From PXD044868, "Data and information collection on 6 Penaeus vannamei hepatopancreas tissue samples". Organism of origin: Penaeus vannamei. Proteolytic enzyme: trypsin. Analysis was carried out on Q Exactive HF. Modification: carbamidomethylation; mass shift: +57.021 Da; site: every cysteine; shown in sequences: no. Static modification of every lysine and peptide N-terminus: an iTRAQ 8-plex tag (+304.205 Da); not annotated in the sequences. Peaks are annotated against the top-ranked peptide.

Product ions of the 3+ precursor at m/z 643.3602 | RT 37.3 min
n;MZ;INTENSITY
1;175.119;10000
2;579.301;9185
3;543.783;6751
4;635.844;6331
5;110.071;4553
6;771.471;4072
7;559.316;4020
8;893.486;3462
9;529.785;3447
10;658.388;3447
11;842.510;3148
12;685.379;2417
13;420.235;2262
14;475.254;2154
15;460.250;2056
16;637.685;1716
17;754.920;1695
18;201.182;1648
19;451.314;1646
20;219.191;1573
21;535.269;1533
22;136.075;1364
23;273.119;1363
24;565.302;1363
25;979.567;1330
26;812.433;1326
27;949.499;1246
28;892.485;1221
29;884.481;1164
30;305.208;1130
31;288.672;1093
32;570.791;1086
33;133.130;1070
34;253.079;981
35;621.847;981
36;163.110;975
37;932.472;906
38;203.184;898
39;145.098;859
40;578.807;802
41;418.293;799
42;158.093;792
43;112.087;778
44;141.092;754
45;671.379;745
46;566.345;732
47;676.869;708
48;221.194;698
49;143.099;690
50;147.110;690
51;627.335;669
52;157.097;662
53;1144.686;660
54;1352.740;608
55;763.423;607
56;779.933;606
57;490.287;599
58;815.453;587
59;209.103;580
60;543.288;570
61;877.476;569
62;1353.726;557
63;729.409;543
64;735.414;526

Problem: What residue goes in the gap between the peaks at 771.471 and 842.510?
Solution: The step is 71.039; alanine (A) has residue mass 71.037 and matches it.

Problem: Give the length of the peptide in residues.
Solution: Residues: 14.

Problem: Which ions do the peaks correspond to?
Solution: y1 = 175.119; y4 = 460.250; y5 = 559.316; y6 = 658.388; y7 = 771.471; y8 = 842.510; y9 = 979.567; y9++ = 490.287; y12 = 1352.740; y12++ = 676.869; y13++ = 754.920; b1 = 420.235; b2++ = 288.672; b5 = 949.499; b5++ = 475.254; b6++ = 543.783; b7++ = 579.301; b8++ = 635.844; b9++ = 685.379; b11++ = 763.423; b13++ = 877.476; y1-NH3 = 158.093; y2-NH3 = 273.119; b5-NH3 = 932.472; b6-NH3++ = 535.269; b7-NH3++ = 570.791; b8-NH3++ = 627.335; precursor-NH3+++ = 637.685; int VG = 157.097; int HA = 209.103; H immonium = 110.071; R-NH3 immonium = 112.087

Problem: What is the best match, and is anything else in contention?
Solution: {"DRPFEHALVVGIDR": 0.99}